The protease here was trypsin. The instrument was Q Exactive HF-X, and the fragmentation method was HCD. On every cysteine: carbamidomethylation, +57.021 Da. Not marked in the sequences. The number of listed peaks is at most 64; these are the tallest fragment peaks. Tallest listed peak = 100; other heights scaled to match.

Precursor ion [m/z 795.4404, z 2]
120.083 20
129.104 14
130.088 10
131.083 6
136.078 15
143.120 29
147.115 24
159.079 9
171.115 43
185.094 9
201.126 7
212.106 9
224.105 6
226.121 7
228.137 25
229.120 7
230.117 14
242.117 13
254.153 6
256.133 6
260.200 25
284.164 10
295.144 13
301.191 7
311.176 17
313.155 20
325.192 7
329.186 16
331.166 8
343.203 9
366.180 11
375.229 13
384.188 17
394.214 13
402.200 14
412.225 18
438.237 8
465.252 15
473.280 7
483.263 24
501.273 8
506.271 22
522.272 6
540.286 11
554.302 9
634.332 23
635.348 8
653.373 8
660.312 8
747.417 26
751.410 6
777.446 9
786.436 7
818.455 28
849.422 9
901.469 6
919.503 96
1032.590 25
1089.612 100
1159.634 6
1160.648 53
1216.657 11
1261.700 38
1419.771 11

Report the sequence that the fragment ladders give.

The uncharged mass of the precursor at m/z 795.4404 (2+) is 1588.866 Da.

y-ion ladder, read starting at the C-terminus, from H2O plus a proton (19.018):
y1 147.115: +128.097 = K
y2 260.200: +113.085 = L/I
y3 375.229: +115.029 = D
y4 506.271: +131.042 = M
y5 634.332: +128.061 = Q
y6 747.417: +113.085 = L/I
y7 818.455: +71.038 = A
y8 919.503: +101.048 = T
y9 1032.590: +113.087 = L/I
y10 1089.612: +57.022 = G
y11 1160.648: +71.036 = A
y12 1261.700: +101.052 = T
y14 1419.771: +158.071 = a gap that fits A + S, or G + T (order open)
From the last y ion to the whole peptide (MH+): 170.10 = a gap that fits A + V, or G + L/I (order open)

b ladder, read from the N-terminal end, beginning with a proton (1.007):
b2 171.115: +170.108 = a gap that fits A + V, or G + L/I (order open)
b3 228.137: +57.022 = G
b4 329.186: +101.049 = T
b6 501.273: +172.087 = a gap that fits A + T (order open)

Reading, N- to C-terminus: {170.108}GTTAGLTALQMDLK (unresolved stretches are given as masses). L = Leu or Ile.

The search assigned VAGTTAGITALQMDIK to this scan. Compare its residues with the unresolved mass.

VA accounts for the 170.108 gap (calc. 170.106).
Its calculated mass is 1588.849 Da, and the precursor gives 1588.866.

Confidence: 0.99
Identified fragments:
129.104 → y1-H2O
130.088 → y1-NH3
131.083 → internal GT-CO
143.120 → a2
147.115 → y1
159.079 → internal GT
171.115 → b2
201.126 → internal DI-CO
212.106 → internal AGT-H2O
228.137 → b3
229.120 → internal DI
230.117 → internal AGT
260.200 → y2
301.191 → a4
311.176 → b4-H2O
329.186 → b4
331.166 → internal AGTT
343.203 → internal TAGI
375.229 → y3
412.225 → b5-H2O
473.280 → a6
483.263 → b6-H2O
501.273 → b6
506.271 → y4
540.286 → b7-H2O
634.332 → y5
653.373 → b8-H2O
747.417 → y6
786.436 → precursor-H2O²⁺
818.455 → y7
919.503 → y8
1032.590 → y9
1089.612 → y10
1160.648 → y11
1261.700 → y12
1419.771 → y14